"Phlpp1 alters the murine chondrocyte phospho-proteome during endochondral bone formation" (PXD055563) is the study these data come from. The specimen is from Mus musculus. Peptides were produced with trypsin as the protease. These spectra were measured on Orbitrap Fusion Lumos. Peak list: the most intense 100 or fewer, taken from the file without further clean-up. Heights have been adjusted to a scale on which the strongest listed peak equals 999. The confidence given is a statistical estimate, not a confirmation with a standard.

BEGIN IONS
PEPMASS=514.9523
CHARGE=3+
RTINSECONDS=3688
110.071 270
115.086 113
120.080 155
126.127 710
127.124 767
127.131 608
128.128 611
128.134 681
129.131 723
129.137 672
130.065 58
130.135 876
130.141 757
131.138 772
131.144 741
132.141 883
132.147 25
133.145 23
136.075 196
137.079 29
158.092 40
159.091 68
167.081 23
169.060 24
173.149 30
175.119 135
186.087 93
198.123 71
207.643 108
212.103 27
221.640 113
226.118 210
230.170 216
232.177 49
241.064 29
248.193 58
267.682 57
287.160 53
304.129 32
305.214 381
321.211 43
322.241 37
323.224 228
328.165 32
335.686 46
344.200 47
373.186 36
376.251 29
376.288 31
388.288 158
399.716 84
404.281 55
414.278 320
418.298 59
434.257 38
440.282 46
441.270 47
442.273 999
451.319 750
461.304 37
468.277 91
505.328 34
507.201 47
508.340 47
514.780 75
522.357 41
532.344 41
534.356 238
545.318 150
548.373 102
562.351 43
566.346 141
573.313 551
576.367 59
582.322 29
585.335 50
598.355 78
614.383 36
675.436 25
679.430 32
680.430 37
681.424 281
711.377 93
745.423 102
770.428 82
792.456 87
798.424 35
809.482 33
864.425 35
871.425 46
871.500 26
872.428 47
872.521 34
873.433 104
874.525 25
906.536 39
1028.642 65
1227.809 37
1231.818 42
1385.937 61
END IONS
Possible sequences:
* (+304.21)-HMPQFM(+15.99)K(+304.21) 0.99
Formula: C57[13C]14H113N13[15N]4O16S2
Monoisotopic mass: 1541.8344 Da
Error: +0.5 ppm
Explained intensity: 78%
Bond coverage: 6 of 6
Residues the ladder does not order: none
Peak labels: imm. H (110.071) | imm. F (120.080) | reporter (126.127) | reporter (127.124) | reporter (127.131) | reporter (128.128) | reporter (128.134) | reporter (129.131) | reporter (129.137) | reporter (130.135) | reporter (130.141) | reporter (131.138) | reporter (131.144) | reporter (132.141) | reporter (132.147) | reporter (133.145) | int PQ-CO (198.123) | b(1)^2+ (221.640) | int PQ (226.118) | b(2)^2+ (287.160) | tag ion (305.214) | b(3)^2+ (335.686) | int PQF (373.186) | b(4)^2+ (399.716) | a(1) (414.278) | b(1) (442.273) | y(1) (451.319) | y(2)-CH4SO (534.356) | a(2) (545.318) | b(2) (573.313) | y(2) (598.355) | y(3)-CH4SO (681.424) | y(3) (745.423) | a(4) (770.428) | b(4) (798.424) | y(4)-CH4SO (809.482) | y(5)-CH4SO (906.536)